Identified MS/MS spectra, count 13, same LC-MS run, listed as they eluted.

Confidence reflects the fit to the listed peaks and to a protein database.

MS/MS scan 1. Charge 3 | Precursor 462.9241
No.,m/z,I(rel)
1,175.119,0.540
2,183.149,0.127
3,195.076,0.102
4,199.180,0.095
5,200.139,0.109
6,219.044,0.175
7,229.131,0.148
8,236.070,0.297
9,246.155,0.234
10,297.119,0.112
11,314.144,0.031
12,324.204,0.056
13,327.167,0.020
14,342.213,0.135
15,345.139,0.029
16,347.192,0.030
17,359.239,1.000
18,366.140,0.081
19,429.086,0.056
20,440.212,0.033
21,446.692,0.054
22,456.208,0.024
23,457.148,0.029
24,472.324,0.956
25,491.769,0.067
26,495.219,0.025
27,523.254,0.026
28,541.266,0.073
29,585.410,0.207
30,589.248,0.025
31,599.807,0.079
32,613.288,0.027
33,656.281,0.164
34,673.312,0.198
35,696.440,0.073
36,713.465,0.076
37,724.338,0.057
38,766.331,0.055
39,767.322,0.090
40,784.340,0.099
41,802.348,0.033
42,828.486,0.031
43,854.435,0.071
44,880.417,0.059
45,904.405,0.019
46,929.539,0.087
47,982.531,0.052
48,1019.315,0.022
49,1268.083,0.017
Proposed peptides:
  EEAKTDQLILAR	99%
Elemental formula: C59H103N17O21 | Theoretical neutral mass: 1385.7514 Da | Protein's organism: Salmo salar
What each peak is: 175.119: y_1; 200.139: AK internal; 229.131: y_2-NH3; 246.155: y_2; 342.213: y_3-NH3; 345.139: TDQ internal; 359.239: y_3; 440.212: b_4-H2O; 472.324: y_4; 541.266: b_5-H2O; 585.410: y_5; 656.281: b_6-H2O; 696.440: y_6-NH3; 713.465: y_6; 784.340: b_7-H2O; 802.348: b_7; 828.486: y_7; 929.539: y_8

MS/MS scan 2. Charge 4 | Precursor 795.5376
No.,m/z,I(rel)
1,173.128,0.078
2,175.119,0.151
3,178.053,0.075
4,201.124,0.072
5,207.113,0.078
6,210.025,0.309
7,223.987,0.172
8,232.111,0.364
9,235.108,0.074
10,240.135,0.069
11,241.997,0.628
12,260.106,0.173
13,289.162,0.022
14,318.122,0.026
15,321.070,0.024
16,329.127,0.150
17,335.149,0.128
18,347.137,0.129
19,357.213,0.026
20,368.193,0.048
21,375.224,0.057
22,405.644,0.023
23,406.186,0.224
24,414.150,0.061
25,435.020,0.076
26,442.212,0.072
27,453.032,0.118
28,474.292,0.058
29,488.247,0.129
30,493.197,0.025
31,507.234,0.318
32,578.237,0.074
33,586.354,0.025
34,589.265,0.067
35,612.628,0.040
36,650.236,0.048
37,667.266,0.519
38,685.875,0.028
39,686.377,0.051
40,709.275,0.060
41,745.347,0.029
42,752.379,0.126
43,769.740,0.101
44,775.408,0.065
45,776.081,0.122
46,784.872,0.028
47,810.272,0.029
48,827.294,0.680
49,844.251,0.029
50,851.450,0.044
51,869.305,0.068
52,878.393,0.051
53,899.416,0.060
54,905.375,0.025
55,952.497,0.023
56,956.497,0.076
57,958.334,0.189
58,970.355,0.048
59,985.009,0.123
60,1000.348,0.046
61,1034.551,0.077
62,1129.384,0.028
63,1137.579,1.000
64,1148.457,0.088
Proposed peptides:
  C[Carbamidomethyl]VSLEQTC[Carbamidomethyl]DGVDHC[Carbamidomethyl]GDGSDEMC[Carbamidomethyl]C[Carbamidomethyl]TAC[Carbamidomethyl]R	90%
Elemental formula: C117H187N39O51S7 | Theoretical neutral mass: 3178.1283 Da | Protein's organism: Salmo salar
What each peak is: 173.128: SL-CO internal; 175.119: y_1; 201.124: SL internal; 232.111: a_2; 260.106: b_2; 318.122: y_2-NH3; 321.070: C[Carbamidomethyl]C[Carbamidomethyl] internal; 329.127: b_3-H2O; 335.149: y_2; 347.137: b_3; 406.186: y_3; 414.150: y_6^2+; 442.212: b_4-H2O; 507.234: y_4; 589.265: b_5; 650.236: y_5-NH3; 667.266: y_5; 810.272: y_6-NH3; 827.294: y_6; 958.334: y_7

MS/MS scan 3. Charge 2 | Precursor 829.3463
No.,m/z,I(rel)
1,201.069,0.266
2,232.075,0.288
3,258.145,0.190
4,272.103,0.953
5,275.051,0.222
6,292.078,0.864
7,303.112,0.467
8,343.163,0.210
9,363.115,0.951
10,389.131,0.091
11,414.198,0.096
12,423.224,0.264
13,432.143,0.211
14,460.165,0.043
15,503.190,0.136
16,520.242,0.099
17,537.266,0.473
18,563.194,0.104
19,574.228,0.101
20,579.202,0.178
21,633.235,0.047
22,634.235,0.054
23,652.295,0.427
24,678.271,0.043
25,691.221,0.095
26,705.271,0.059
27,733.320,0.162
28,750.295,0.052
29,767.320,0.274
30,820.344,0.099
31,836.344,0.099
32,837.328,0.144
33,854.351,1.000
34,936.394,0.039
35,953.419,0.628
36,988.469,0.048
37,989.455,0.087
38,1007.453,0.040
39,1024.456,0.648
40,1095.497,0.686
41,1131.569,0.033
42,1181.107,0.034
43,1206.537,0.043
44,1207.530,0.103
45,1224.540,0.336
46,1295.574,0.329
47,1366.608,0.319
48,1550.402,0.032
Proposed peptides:
  MC[Carbamidomethyl]AAEAAVSDDNFEK	99%
Elemental formula: C67H104N18O27S2 | Theoretical neutral mass: 1656.6760 Da | Protein's organism: Salmo salar
What each peak is: 232.075: C[Carbamidomethyl]A internal; 258.145: y_2-H2O; 292.078: b_2; 303.112: C[Carbamidomethyl]AA internal; 343.163: AAEA internal; 363.115: b_3; 423.224: y_3; 520.242: y_4-NH3; 537.266: y_4; 563.194: b_5; 634.235: b_6; 652.295: y_5; 705.271: b_7; 750.295: y_6-NH3; 767.320: y_6; 820.344: parent-H2O^2+; 836.344: y_7-H2O; 837.328: y_7-NH3; 854.351: y_7; 936.394: y_8-NH3; 953.419: y_8; 1024.456: y_9; 1095.497: y_10; 1206.537: y_11-H2O; 1224.540: y_11; 1295.574: y_12; 1366.608: y_13

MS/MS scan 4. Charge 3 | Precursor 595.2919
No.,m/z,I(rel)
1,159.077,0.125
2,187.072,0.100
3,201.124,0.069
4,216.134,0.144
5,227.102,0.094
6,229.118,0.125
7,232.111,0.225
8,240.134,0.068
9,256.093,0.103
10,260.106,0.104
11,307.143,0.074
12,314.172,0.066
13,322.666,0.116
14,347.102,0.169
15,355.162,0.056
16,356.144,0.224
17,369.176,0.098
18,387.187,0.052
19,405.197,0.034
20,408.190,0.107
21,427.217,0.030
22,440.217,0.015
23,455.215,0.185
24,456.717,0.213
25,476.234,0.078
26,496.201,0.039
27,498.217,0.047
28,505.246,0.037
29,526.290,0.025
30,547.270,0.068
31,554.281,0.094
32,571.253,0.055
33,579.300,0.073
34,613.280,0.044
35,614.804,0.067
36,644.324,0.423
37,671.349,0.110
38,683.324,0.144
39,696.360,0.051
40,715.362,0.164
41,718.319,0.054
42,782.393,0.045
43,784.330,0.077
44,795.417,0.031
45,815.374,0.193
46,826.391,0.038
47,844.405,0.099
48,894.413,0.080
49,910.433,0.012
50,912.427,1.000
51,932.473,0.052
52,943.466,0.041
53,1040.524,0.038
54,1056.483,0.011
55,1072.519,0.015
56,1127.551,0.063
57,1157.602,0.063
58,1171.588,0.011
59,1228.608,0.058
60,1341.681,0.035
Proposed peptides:
  SAPEEVVEVEAPAAEEK	99%
Elemental formula: C76H122N18O31 | Theoretical neutral mass: 1782.8523 Da | Protein's organism: Salmo salar
What each peak is: 159.077: b_2; 240.134: APA internal; 322.666: y_6^2+; 356.144: PEE internal; 369.176: EAPA internal; 387.187: y_3-H2O; 405.197: y_3; 455.215: PEEV internal; 476.234: y_4; 496.201: b_5-H2O; 498.217: PAAEE internal; 547.270: y_5; 554.281: PEEVV internal; 613.280: b_6; 644.324: y_6; 683.324: PEEVVE internal; 715.362: y_7; 826.391: y_8-H2O; 844.405: y_8; 943.466: y_9; 1072.519: y_10; 1171.588: y_11

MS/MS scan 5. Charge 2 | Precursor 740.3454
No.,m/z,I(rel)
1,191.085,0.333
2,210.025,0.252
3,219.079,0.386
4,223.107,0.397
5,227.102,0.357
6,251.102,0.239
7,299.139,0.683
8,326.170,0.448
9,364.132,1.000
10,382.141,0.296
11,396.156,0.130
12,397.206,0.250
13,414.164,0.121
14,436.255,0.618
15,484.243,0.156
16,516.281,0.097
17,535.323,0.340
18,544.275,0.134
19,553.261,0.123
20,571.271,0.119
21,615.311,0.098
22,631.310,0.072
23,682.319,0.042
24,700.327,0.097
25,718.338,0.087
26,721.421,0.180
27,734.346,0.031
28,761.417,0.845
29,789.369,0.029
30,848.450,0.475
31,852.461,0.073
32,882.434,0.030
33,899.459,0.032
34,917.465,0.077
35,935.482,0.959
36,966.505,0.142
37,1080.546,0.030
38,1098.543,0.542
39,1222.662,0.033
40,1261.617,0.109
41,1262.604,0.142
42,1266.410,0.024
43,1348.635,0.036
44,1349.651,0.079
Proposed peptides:
  MSYYSSPEVAFAK	99%
Elemental formula: C68H98N14O21S | Theoretical neutral mass: 1478.6752 Da | Protein's organism: Salmo salar
What each peak is: 191.085: a_2; 219.079: b_2; 223.107: SY-CO internal; 227.102: PE internal; 251.102: SY internal; 326.170: PEV internal; 364.132: b_3-H2O; 382.141: b_3; 396.156: SYY-H2O internal; 397.206: PEVA internal; 414.164: SYY internal; 436.255: y_4; 535.323: y_5; 544.275: PEVAF internal; 615.311: PEVAFA internal; 631.310: y_11^2+; 761.417: y_7; 848.450: y_8; 917.465: y_9-H2O; 935.482: y_9; 1098.543: y_10; 1261.617: y_11; 1348.635: y_12

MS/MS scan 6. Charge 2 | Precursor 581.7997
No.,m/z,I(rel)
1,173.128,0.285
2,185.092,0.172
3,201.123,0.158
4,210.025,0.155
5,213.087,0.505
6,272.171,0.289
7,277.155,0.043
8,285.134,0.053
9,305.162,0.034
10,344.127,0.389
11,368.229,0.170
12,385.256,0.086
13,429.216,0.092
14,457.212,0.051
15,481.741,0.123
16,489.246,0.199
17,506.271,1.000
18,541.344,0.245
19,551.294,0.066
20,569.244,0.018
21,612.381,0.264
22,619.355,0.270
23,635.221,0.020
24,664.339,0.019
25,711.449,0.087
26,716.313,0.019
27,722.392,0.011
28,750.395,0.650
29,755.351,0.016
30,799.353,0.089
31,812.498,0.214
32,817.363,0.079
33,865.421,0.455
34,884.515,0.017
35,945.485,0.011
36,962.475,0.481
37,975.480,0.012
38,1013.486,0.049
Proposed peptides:
  VTPDMLPSFR	99%
Elemental formula: C52H83N13O15S | Theoretical neutral mass: 1161.5852 Da | Protein's organism: Salmo salar
What each peak is: 173.128: a_2; 185.092: PS internal; 201.123: b_2; 213.087: PD internal; 305.162: y_2-NH3; 344.127: PDM internal; 429.216: MLPS internal; 457.212: PDML internal; 481.741: y_8^2+; 489.246: y_4-NH3; 506.271: y_4; 619.355: y_5; 750.395: y_6; 865.421: y_7; 962.475: y_8

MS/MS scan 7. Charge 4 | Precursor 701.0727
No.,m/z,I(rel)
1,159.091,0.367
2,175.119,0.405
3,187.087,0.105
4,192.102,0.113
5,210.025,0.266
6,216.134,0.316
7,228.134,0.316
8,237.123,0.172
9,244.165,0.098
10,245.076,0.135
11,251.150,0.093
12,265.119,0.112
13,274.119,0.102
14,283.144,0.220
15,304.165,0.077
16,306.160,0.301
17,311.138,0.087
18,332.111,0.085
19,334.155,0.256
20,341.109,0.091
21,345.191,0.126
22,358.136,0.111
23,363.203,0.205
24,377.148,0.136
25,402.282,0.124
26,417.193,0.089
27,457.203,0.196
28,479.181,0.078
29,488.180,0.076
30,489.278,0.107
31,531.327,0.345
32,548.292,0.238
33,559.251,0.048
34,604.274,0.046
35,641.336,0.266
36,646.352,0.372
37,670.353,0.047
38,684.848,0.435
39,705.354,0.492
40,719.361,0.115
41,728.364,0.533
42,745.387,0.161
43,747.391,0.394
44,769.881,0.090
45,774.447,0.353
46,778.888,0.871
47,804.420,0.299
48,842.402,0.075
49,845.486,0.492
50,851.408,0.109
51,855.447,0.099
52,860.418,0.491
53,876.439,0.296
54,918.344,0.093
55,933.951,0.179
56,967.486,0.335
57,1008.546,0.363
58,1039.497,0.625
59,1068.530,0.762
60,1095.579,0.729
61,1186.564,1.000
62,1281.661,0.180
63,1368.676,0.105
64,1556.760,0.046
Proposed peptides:
  VQNDFSDEFYTSSWSYAKDEVKR	99%
Elemental formula: C125H177N31O43 | Theoretical neutral mass: 2800.2617 Da | Protein's organism: Salmo salar
What each peak is: 159.091: imm(W); 175.119: y_1; 228.134: b_2; 237.123: YT-CO internal; 245.076: DE internal; 265.119: YT internal; 274.119: SW internal; 283.144: FY-CO internal; 311.138: FY internal; 332.111: SDE internal; 358.136: QND internal; 377.148: NDF internal; 402.282: y_3; 457.203: b_4; 479.181: FSDE internal; 531.327: y_4; 548.292: y_9^2+; 604.274: b_5; 641.336: y_10^2+; 646.352: y_5; 684.848: y_11^2+; 719.361: y_12-H2O^2+; 728.364: y_12^2+; 769.881: y_13-H2O^2+; 774.447: y_6; 778.888: y_13^2+; 845.486: y_7; 851.408: y_14-H2O^2+; 860.418: y_14^2+; 918.344: b_8-NH3; 933.951: y_15^2+; 1008.546: y_8; 1095.579: y_9; 1281.661: y_10; 1368.676: y_11; 1556.760: y_13
Probably co-isolated: SKFYESWLWR, 2+, precursor 701.35. Ions: 216.134: b_2; 363.203: b_3; 747.391: y_5; 876.439: y_6; 1039.497: y_7; 1186.564: y_8

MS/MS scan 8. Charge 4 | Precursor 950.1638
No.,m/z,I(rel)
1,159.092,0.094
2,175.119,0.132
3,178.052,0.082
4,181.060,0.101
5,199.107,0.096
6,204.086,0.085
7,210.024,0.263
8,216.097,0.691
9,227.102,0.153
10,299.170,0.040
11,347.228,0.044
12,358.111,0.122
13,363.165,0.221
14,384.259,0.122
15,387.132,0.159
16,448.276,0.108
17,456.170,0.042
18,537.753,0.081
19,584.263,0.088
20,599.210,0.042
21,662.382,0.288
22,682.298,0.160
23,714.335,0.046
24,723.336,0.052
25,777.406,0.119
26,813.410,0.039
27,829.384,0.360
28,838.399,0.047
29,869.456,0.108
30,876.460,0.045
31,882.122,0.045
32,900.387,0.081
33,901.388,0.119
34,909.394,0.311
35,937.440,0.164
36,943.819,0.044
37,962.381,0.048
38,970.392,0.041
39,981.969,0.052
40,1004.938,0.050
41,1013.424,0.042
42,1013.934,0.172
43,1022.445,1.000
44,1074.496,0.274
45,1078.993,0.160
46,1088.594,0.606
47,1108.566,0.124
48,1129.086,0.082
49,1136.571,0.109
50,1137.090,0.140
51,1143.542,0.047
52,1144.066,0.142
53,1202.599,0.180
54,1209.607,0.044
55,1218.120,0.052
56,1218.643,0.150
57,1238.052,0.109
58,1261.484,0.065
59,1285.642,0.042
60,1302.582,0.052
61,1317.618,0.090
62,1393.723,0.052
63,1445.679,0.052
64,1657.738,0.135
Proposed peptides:
  SQFPESWM[Oxidation]WEDTTLPEC[Carbamidomethyl]PDQDKHC[Carbamidomethyl]DSTSVIR	90%
Elemental formula: C161H237N43O58S3 | Theoretical neutral mass: 3796.6080 Da
What each peak is: 159.092: imm(W); 175.119: y_1; 199.107: PE-CO internal; 216.097: b_2; 227.102: PE internal; 363.165: b_3; 387.132: PEC[Carbamidomethyl] internal; 456.170: PDQD internal; 537.753: y_9^2+; 584.263: PDQDK internal; 599.210: PEC[Carbamidomethyl]PD internal; 662.382: y_6; 714.335: y_12-H2O^2+; 723.336: y_12^2+; 777.406: y_7; 829.384: y_14^2+; 900.387: y_15-H2O^2+; 909.394: y_15^2+; 937.440: y_8; 1013.934: y_17-NH3^2+; 1022.445: y_17^2+; 1074.496: y_9; 1078.993: y_18^2+; 1202.599: y_10; 1317.618: y_11; 1445.679: y_12; 1657.738: y_14

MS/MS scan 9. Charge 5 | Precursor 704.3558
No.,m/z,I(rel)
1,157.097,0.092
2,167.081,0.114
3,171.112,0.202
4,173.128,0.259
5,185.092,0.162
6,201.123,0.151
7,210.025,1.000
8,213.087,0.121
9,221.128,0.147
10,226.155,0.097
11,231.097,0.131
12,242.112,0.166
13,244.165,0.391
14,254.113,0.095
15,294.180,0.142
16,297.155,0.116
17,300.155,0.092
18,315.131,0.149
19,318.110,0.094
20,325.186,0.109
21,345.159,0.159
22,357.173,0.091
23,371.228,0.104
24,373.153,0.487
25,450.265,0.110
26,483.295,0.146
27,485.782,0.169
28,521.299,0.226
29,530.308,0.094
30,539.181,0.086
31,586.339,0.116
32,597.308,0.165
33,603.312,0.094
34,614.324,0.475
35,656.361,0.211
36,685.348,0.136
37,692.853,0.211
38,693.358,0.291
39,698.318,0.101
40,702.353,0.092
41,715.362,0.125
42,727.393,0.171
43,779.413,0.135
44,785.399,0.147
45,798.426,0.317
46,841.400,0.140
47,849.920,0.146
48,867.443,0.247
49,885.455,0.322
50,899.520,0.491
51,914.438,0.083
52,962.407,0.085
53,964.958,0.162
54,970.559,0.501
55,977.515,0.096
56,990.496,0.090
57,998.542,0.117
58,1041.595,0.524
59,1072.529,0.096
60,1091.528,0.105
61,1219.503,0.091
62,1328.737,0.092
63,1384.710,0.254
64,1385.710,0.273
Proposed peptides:
  KLPSGMPSSLETFYGDHNDISSIAAGDLKELPK	90%
Elemental formula: C155H245N39O52S | Theoretical neutral mass: 3516.7447 Da
What each peak is: 226.155: y_2-H2O; 242.112: PSG internal; 244.165: y_2; 315.131: AAGD internal; 371.228: LKE internal; 373.153: PSGM internal; 450.265: y_8^2+; 483.295: b_5; 485.782: y_9^2+; 521.299: y_10^2+; 586.339: a_6; 597.308: b_6-NH3; 603.312: y_17^3+; 614.324: b_6; 656.361: y_13-NH3^2+; 798.426: b_8; 867.443: b_9-H2O; 885.455: b_9; 899.520: y_8; 970.559: y_9; 990.496: y_19^2+; 998.542: b_10; 1041.595: y_10; 1328.737: y_13

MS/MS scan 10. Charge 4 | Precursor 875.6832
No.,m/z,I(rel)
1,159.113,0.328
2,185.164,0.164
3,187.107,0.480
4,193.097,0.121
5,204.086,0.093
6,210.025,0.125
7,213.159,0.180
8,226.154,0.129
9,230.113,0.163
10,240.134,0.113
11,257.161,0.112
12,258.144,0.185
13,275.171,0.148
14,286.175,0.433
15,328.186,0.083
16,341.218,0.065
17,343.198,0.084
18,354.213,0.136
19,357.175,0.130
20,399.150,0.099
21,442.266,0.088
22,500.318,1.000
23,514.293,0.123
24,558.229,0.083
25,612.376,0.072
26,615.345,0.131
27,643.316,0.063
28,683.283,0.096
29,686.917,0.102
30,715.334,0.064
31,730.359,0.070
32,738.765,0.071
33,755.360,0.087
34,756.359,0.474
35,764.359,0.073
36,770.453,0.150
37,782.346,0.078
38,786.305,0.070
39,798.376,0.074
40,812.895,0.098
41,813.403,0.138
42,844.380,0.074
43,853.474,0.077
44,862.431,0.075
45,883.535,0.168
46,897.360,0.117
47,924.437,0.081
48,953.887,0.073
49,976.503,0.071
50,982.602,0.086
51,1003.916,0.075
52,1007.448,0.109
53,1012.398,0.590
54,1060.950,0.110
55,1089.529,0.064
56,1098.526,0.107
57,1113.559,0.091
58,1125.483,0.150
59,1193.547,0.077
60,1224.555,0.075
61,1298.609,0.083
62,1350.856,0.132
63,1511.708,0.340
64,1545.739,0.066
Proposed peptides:
  SVVLDQANNFQAM[Oxidation]TQLVIPEGDHFVDDPKQK	90%
Elemental formula: C153H239N41O51S | Theoretical neutral mass: 3498.7089 Da
What each peak is: 159.113: a_2; 185.164: VL-CO internal; 187.107: b_2; 213.159: VL internal; 226.154: PK internal; 230.113: TQ internal; 257.161: y_2-H2O; 258.144: y_2-NH3; 275.171: y_2; 286.175: b_3; 328.186: VLD internal; 341.218: QLV internal; 343.198: TQL internal; 354.213: PKQ internal; 357.175: y_6-NH3^2+; 399.150: PEGD internal; 442.266: TQLV internal; 500.318: y_4; 514.293: b_5; 615.345: y_5; 643.316: y_11^2+; 756.359: y_13^2+; 812.895: y_14^2+; 813.403: y_14^2+ M+1; 862.431: y_15^2+; 924.437: b_9-NH3; 976.503: y_8; 1098.526: y_19-NH3^2+; 1113.559: y_9; 1511.708: y_13

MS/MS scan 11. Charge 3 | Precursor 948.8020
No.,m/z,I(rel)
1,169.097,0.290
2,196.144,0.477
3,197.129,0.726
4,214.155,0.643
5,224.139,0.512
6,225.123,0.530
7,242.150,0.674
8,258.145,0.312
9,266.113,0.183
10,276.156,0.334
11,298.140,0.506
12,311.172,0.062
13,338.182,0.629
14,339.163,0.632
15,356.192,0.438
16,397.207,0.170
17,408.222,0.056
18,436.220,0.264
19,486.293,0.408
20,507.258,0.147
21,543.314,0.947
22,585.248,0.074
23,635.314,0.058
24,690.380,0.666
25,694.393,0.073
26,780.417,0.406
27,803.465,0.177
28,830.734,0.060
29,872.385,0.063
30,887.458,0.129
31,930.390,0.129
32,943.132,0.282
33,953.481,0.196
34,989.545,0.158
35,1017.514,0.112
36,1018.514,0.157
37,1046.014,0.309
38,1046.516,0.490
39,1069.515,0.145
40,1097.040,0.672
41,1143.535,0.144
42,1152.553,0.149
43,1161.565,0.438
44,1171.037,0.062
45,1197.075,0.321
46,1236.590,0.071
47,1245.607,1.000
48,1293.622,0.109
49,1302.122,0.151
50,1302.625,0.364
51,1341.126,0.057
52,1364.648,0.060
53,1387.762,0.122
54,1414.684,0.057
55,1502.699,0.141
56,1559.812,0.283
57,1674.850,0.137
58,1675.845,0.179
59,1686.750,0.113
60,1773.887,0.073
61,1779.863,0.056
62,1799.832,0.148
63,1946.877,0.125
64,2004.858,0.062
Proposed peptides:
  QLNPAETGEMVDGDRLEWLFGPLEK	99%
Elemental formula: C126H194N32O41S | Theoretical neutral mass: 2843.3800 Da | Protein's organism: Salmo salar
What each peak is: 169.097: PA internal; 214.155: a_2; 224.139: b_2-H2O; 225.123: b_2-NH3; 242.150: b_2; 258.145: y_2-H2O; 276.156: y_2; 298.140: PAE internal; 338.182: b_3-H2O; 339.163: b_3-NH3; 356.192: b_3; 397.207: GPLE internal; 436.220: b_4-NH3; 486.293: y_4; 507.258: b_5-NH3; 543.314: y_5; 585.248: PAETGE internal; 635.314: b_6-H2O; 690.380: y_6; 694.393: y_11^2+; 780.417: y_13^2+; 803.465: y_7; 887.458: y_15^2+; 943.132: parent-NH3^3+; 989.545: y_8; 1017.514: y_17^2+; 1046.014: y_18^2+; 1046.516: y_18^2+ M+1; 1171.037: b_21-H2O^2+; 1236.590: y_22-NH3^2+; 1293.622: y_23-NH3^2+; 1302.122: y_23^2+; 1302.625: y_23^2+ M+1; 1341.126: b_24-NH3^2+; 1387.762: y_11; 1559.812: y_13; 1674.850: y_14; 1675.845: y_14 M+1

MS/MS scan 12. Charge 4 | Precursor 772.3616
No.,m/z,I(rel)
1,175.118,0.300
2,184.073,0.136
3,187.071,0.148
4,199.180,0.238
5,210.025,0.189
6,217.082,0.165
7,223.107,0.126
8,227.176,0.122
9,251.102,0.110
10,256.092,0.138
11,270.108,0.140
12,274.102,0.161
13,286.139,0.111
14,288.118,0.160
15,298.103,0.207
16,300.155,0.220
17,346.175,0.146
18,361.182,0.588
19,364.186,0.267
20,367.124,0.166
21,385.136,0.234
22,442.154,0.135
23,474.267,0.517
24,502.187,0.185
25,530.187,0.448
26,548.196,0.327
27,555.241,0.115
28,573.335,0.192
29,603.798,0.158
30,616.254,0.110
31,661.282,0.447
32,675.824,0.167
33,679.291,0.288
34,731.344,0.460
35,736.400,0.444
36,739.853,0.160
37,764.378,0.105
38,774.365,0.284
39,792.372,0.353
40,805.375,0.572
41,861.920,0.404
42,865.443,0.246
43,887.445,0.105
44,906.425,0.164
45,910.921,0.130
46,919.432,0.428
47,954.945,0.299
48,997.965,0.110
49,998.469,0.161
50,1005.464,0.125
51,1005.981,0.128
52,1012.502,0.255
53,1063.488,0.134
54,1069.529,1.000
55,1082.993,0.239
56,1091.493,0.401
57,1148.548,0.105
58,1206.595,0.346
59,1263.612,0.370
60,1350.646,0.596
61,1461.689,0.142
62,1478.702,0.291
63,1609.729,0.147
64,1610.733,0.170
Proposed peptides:
  EGESYLLIGDTADLMQSGHGFEYVLGER	90%
Elemental formula: C135H204N34O47S | Theoretical neutral mass: 3085.4339 Da | Protein's organism: Salmo salar
What each peak is: 175.118: y_1; 187.071: b_2; 199.180: LL-CO internal; 217.082: ES internal; 223.107: SY-CO internal; 227.176: LL internal; 251.102: SY internal; 256.092: GES-H2O internal; 274.102: GES internal; 286.139: IGD internal; 288.118: a_3; 298.103: b_3-H2O; 300.155: ADL internal; 346.175: SYL-H2O internal; 361.182: y_3; 364.186: SYL internal; 385.136: b_4-H2O; 474.267: y_4; 548.196: b_5-H2O; 573.335: y_5; 603.798: y_10^2+; 661.282: b_6-H2O; 675.824: y_12^2+; 679.291: b_6; 731.344: y_13-NH3^2+; 736.400: y_6; 739.853: y_13^2+; 764.378: a_7; 774.365: b_7-H2O; 792.372: b_7; 805.375: y_14^2+; 861.920: y_15^2+; 865.443: y_7; 887.445: b_8-H2O; 910.921: y_16-NH3^2+; 919.432: y_16^2+; 954.945: y_17^2+; 1005.464: y_18^2+; 1012.502: y_8; 1069.529: y_9; 1082.993: y_20-NH3^2+; 1091.493: y_20^2+; 1206.595: y_10; 1263.612: y_11; 1350.646: y_12; 1461.689: y_13-NH3; 1478.702: y_13; 1609.729: y_14; 1610.733: y_14 M+1

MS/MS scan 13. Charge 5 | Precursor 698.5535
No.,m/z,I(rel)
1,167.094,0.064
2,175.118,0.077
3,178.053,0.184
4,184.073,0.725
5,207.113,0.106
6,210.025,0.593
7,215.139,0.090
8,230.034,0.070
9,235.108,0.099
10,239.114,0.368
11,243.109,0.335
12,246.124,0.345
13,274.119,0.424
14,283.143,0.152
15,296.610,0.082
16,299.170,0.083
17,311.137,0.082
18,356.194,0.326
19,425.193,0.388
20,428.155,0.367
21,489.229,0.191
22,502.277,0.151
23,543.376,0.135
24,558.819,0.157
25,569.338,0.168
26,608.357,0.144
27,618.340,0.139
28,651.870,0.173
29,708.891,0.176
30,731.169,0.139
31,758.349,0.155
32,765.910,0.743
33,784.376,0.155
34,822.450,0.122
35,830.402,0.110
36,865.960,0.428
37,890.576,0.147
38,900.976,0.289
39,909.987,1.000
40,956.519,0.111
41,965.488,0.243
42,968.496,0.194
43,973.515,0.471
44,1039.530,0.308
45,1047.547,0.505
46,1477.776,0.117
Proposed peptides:
  SWLNAADYVAAAYFQSSLNNSVLFMRPLPSR	90%
Elemental formula: C159H238N42O45S | Theoretical neutral mass: 3487.7347 Da | Protein's organism: Salmo salar
What each peak is: 175.118: y_1; 246.124: a_2; 274.119: b_2; 299.170: LNA internal; 502.277: y_8^2+; 558.819: y_9^2+; 569.338: y_5; 608.357: y_10^2+; 651.870: y_11^2+; 708.891: y_12^2+; 758.349: b_7; 765.910: y_13^2+; 822.450: y_14^2+; 865.960: y_15^2+; 900.976: y_16-NH3^2+; 973.515: y_17^2+

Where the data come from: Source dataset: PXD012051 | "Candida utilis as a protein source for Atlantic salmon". This one is from Salmo salar. Recorded for this sample: material: blood plasma. The protease here was trypsin. Instrument: Q Exactive.